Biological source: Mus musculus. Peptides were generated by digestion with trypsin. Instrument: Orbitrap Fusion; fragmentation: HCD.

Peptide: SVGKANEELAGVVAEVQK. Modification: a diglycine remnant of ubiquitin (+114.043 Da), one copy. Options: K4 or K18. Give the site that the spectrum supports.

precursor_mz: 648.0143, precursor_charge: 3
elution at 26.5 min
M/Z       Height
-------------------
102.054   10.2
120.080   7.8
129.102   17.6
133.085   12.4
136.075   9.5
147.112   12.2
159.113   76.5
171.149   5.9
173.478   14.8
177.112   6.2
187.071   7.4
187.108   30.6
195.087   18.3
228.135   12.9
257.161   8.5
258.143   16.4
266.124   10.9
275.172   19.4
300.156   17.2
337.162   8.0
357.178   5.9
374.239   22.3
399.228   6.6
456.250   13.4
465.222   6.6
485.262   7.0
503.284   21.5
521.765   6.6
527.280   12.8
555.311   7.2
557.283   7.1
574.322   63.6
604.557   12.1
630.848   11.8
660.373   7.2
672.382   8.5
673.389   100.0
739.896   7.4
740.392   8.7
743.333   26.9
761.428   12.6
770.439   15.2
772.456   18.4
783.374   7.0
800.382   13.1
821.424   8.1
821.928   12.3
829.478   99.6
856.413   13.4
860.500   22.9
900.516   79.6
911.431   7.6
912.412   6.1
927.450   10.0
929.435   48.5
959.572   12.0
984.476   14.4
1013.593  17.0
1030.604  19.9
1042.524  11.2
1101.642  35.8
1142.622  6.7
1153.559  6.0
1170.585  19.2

The modification must be on K4, not on K18, to fit y6 at 673.389, y8 at 829.478 and y9 at 900.516. So it is K4: SVGK(+114.04)ANEELAGVVAEVQK.

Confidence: firm
Marked peaks: 102.054 -> imm. E; 129.102 -> y1-H2O; 147.112 -> y1; 159.113 -> a2; 187.108 -> b2; 228.135 -> int VQ; 257.161 -> y2-H2O; 258.143 -> y2-NH3; 275.172 -> y2; 300.156 -> int VAE; 357.178 -> int EVQ; 374.239 -> y3; 465.222 -> b8^2+; 503.284 -> y4; 521.765 -> b9^2+; 557.283 -> b10^2+; 574.322 -> y5; 673.389 -> y6; 772.456 -> y7; 783.374 -> b7-NH3; 800.382 -> b7; 829.478 -> y8; 900.516 -> y9; 911.431 -> b8-H2O; 912.412 -> b8-NH3; 929.435 -> b8; 1013.593 -> y10; 1042.524 -> b9; 1153.559 -> b11-NH3; 1170.585 -> b11